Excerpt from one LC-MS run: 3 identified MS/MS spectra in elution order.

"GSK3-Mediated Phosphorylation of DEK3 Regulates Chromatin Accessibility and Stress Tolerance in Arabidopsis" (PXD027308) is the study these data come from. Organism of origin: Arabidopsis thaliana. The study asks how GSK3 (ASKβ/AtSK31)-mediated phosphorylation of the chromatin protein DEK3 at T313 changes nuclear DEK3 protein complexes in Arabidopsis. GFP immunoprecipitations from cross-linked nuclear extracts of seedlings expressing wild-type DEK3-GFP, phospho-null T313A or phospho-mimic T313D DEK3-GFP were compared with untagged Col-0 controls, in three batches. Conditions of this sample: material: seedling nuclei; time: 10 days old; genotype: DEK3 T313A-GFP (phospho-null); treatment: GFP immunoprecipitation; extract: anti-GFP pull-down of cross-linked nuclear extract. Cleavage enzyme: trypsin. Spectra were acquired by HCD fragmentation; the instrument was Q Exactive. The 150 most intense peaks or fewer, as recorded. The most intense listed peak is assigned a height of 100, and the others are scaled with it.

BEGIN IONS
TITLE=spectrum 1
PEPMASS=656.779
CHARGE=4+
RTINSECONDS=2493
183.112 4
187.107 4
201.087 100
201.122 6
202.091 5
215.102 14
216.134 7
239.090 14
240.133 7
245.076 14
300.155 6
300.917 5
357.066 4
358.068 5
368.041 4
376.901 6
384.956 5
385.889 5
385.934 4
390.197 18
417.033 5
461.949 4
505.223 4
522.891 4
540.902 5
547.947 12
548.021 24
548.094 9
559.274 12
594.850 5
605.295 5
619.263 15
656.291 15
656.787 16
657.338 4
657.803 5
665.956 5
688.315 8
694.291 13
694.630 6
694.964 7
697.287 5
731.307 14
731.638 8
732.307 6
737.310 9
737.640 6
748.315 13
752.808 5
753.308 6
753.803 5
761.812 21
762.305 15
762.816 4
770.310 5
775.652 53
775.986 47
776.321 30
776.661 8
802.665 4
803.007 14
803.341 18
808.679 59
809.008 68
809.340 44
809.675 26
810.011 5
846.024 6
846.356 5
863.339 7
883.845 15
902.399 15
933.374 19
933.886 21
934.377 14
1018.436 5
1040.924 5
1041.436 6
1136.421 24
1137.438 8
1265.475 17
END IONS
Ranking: {"AEVDESKVEDEKEGSEDENDNEK": 0.99}
Chemical formula: C103H162N28O52
Share of listed intensity explained: 65%
Fragment assignments: 187.107 = internal VD-CO; 201.087 = b2; 202.091 = b2+i; 215.102 = internal VD; 216.134 = internal SK; 245.076 = internal DE; 300.155 = b3; 390.197 = y3; 505.223 = y4; 619.263 = y5; 694.291 = y18^3; 694.630 = y18^3+i; 694.964 = y18^3+2i; 697.287 = y12^2; 737.310 = y19^3; 737.640 = y19^3+i; 748.315 = y6; 752.808 = y13-H2O^2; 753.308 = y13-NH3^2; 753.803 = y13-NH3^2+i; 761.812 = y13^2; 775.652 = y20^3; 775.986 = y20^3+i; 776.321 = y20^3+2i; 776.661 = y20^3+3i; 808.679 = y21^3; 809.008 = y21^3+i; 809.340 = y21^3+2i; 809.675 = y21^3+3i; 863.339 = y7; 883.845 = y15^2; 933.374 = y16^2; 1040.924 = y18^2; 1136.421 = y10; 1265.475 = y11

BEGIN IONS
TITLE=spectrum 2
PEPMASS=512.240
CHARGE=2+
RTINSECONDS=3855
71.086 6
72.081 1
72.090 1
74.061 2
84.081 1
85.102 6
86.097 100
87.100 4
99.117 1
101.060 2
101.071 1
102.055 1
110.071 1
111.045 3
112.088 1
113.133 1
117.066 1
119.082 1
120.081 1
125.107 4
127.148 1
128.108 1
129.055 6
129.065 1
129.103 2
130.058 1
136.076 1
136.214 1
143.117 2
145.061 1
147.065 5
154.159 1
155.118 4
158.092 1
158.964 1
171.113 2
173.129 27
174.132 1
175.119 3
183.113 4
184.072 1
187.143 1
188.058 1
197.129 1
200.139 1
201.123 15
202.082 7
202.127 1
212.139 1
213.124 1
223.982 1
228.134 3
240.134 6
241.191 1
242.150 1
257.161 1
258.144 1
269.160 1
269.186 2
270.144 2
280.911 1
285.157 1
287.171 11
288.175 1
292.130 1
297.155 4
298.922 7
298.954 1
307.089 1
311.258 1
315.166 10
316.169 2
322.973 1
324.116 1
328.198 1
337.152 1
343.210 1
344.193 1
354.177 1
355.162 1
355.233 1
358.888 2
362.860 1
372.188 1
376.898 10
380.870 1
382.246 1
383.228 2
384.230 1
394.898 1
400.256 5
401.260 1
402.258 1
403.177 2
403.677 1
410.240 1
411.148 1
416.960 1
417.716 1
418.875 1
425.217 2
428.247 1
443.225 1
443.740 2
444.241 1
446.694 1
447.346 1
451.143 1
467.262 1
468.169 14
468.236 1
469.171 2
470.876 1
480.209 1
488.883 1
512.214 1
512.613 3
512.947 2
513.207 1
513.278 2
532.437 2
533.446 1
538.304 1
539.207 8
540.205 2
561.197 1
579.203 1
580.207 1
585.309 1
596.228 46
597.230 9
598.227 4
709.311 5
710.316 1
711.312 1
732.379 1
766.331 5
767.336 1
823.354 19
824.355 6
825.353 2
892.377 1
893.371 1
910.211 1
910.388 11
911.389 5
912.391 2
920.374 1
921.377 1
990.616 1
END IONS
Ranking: {"LSGGLGAGSC[+45.9877]R": 0.90}
Fragment assignments: 86.097 = immonium L/I; 87.100 = immonium L/I+i; 101.071 = internal GA-CO; 112.088 = immonium R-NH3; 117.066 = internal SG-CO; 129.065 = internal GA; 143.117 = internal GL-CO; 145.061 = internal SG; 158.092 = y1-NH3; 171.113 = internal GL; 173.129 = a2; 174.132 = a2+i; 175.119 = y1; 183.113 = b2-H2O; 184.072 = internal SGG-H2O; 201.123 = b2; 202.082 = internal SGG; 202.127 = b2+i; 228.134 = internal GGL; 240.134 = b3-H2O; 242.150 = internal LGA; 258.144 = b3; 285.157 = internal GGLG; 287.171 = a4; 288.175 = a4+i; 297.155 = b4-H2O; 307.089 = y2-NH3; 315.166 = b4; 316.169 = b4+i; 324.116 = y2; 355.162 = y7^2; 400.256 = a5; 401.260 = a5+i; 403.177 = y9-H2O^2; 403.677 = y9-H2O^2+i; 410.240 = b5-H2O; 411.148 = y3; 428.247 = b5; 446.694 = y10-H2O^2; 451.143 = y4-NH3; 467.262 = b6-H2O; 468.169 = y4; 469.171 = y4+i; 539.207 = y5; 540.205 = y5+i; 579.203 = y6-NH3; 580.207 = y6-NH3+i; 596.228 = y6; 597.230 = y6+i; 598.227 = y6+2i; 709.311 = y7; 710.316 = y7+i; 766.331 = y8; 767.336 = y8+i; 823.354 = y9; 824.355 = y9+i; 825.353 = y9+2i; 892.377 = y10-H2O; 910.388 = y10; 911.389 = y10+i; 912.391 = y10+2i

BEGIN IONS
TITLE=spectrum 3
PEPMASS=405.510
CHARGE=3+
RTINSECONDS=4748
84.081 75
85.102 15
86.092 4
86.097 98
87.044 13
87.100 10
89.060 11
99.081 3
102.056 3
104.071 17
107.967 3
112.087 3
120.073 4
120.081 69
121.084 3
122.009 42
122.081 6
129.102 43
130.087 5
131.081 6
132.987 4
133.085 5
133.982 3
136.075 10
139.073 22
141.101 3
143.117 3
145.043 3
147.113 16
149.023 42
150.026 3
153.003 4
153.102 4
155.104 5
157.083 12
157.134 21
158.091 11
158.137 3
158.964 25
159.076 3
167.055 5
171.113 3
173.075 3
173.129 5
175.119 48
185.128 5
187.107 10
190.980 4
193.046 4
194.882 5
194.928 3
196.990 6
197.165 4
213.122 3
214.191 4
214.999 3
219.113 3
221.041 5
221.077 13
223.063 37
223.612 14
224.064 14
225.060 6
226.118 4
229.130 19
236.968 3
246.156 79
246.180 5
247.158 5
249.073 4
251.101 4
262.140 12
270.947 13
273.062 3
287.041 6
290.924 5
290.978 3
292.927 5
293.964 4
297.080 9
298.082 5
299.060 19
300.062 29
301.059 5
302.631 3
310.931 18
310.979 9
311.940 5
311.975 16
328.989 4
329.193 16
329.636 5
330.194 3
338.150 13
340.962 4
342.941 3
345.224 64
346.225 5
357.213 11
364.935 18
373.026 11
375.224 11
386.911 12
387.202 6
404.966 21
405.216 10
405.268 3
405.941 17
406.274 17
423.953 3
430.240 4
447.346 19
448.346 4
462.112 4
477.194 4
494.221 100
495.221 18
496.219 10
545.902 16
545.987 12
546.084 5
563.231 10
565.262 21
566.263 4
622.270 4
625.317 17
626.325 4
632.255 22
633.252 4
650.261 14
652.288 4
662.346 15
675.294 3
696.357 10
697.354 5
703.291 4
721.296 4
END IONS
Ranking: {"KIDC[+45.9877]GSAC[+45.9877]VAR": 0.90}
Fragment assignments: 84.081 = immonium K-NH3; 86.097 = immonium L/I; 87.100 = immonium L/I+i; 112.087 = immonium R-NH3; 158.091 = y1-NH3; 175.119 = y1; 214.191 = a2; 229.130 = y2-NH3; 246.156 = y2; 247.158 = y2+i; 345.224 = y3; 346.225 = y3+i; 357.213 = b3; 477.194 = y4-NH3; 494.221 = y4; 495.221 = y4+i; 563.231 = b5; 565.262 = y5; 566.263 = y5+i; 622.270 = a6; 632.255 = b6-H2O; 650.261 = b6; 652.288 = y6; 703.291 = b7-H2O; 721.296 = b7